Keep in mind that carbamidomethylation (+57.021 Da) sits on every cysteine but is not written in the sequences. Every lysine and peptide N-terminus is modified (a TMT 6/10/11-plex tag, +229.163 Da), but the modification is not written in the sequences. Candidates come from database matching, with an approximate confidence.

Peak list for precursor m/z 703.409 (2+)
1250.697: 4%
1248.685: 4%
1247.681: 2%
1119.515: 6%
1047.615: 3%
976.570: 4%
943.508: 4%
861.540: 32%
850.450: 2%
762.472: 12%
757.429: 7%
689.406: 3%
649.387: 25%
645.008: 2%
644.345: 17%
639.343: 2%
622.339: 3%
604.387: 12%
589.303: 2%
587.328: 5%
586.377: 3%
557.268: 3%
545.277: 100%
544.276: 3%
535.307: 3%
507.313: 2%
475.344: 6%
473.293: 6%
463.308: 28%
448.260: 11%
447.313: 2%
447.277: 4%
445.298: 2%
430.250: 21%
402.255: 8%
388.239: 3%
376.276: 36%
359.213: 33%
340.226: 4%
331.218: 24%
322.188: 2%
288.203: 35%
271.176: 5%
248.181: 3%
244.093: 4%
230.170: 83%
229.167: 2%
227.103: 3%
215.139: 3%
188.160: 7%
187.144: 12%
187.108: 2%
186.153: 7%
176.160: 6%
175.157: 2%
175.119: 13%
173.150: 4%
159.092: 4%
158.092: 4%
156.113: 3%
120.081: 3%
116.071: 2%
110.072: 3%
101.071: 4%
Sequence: EAN[Deamidated]VIWSK
Estimated confidence: very strong, 99%
PTMs: deamidation on N3
Molecular formula: C59[13C]8H106N12[15N]2O18
Explained intensity: 66%
Cleavages seen: 7 of 7
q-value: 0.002
Organism: Mus musculus
Observed mass: 1404.803 Da
Fragment assignments:
* 376.276 = y1
* 463.308 = y2
* 649.387 = y3
* 762.472 = y4
* 861.540 = y5
* 976.570 = y6
* 359.213 = b1
* 430.250 = b2
* 545.277 = b3
* 644.345 = b4
* 757.429 = b5
* 943.508 = b6
* 445.298 = y2-H2O
* 331.218 = a1
* 402.255 = a2
* 159.092 = W immonium
* 230.170 = cleaved tag

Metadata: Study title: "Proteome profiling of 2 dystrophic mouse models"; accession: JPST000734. Taxon: Mus musculus. Sample details: strain: C57BL/6 background; material: tibialis anterior muscle; health: mixed: healthy and Duchenne muscular dystrophy models; time: 80 weeks of age; multiplexed genotypes: wild type, mdx, mdx52 (3 mice each); fraction: IEF fraction 24. Proteolysis was carried out with trypsin. MS2 spectra: HCD, acquired on Q Exactive.